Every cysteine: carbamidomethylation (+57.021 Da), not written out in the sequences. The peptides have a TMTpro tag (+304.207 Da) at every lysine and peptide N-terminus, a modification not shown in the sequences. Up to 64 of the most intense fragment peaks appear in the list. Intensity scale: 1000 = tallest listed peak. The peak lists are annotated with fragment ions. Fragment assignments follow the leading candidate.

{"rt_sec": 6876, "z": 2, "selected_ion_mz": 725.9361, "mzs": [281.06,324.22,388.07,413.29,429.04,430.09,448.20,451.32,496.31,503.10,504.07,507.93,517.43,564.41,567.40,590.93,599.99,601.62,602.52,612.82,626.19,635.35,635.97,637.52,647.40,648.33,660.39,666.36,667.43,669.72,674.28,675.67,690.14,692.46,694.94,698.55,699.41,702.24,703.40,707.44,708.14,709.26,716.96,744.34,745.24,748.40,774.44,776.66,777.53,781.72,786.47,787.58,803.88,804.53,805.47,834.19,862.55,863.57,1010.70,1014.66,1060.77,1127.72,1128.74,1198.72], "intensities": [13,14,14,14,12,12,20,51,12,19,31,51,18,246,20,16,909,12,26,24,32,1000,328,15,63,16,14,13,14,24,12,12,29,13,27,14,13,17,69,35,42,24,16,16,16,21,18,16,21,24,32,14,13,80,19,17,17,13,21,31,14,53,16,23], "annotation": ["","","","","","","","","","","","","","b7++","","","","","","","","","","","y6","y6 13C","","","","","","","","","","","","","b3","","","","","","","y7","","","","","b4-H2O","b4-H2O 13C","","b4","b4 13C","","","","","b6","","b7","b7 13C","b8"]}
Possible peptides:
1. LVWTPLLAAY (probable)
Molecular formula: C66[13C]7H112N12[15N]2O16
Matched intensity: 18%
Backbone bonds with an ion: 5 of 9
Protein's organism: Homo sapiens
Neutral mass: 1449.858 Da
Specificity: one end was not made by the enzyme
Stretches of unproven order: L1-W3, P5-L6, A9-Y10

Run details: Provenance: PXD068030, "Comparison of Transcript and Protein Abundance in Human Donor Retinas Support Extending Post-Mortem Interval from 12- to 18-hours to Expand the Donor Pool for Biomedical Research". The sample was obtained from Homo sapiens. Sample conditions: material: retina (macular punch inferior to fovea); mixed in multiplex: post-mortem interval 12 h and 18 h, 7 donors; fraction: high pH fraction 35% acetonitrile. The proteins had been digested by trypsin. MS/MS on Orbitrap Eclipse, fragmentation by CID. Fragment masses are of low resolution, good to about 0.5 m/z.